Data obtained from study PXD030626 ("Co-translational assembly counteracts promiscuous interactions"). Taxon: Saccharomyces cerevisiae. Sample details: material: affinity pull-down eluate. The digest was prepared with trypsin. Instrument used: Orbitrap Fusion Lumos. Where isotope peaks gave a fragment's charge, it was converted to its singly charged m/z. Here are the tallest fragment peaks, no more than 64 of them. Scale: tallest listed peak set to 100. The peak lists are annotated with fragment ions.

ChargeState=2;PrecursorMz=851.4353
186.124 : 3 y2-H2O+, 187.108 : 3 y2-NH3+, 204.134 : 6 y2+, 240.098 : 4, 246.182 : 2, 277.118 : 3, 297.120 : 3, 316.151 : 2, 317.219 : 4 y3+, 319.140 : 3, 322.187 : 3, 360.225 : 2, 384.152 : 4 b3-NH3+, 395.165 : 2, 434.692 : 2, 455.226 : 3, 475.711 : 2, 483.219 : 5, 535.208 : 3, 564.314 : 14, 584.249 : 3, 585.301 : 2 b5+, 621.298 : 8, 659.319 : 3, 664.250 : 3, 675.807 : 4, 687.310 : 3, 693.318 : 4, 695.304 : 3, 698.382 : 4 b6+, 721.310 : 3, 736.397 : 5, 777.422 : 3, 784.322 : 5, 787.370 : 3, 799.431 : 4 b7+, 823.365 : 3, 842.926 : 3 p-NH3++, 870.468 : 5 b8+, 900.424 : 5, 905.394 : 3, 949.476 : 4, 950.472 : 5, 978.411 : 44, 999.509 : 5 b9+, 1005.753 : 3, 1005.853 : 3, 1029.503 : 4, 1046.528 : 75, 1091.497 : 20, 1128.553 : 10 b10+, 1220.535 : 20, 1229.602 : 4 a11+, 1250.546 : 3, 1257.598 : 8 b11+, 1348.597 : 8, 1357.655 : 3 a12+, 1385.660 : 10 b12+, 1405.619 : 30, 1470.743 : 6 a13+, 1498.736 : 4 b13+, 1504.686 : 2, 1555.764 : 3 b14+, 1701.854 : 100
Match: ERDALLTAEEEQLGK, 0.90
Modified residues: none | From protein: Protein LSO2 (LSO2, Q3E772) | Protein positions: 69-83 | Species: Saccharomyces cerevisiae | Stretches of unproven order: E1-L5